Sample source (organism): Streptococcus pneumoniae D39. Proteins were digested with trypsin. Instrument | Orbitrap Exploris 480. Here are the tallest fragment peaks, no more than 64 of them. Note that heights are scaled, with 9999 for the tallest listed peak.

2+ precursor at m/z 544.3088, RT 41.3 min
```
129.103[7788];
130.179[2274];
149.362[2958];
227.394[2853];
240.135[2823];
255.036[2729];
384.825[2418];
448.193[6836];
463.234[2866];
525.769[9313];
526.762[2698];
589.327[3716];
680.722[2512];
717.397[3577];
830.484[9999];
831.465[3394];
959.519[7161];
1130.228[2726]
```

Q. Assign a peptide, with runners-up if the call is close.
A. KELQTELAR, probability 0.99

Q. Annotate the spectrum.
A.
* 240.135 = b2-H2O
* 589.327 = y5
* 717.397 = y6
* 830.484 = y7
* 959.519 = y8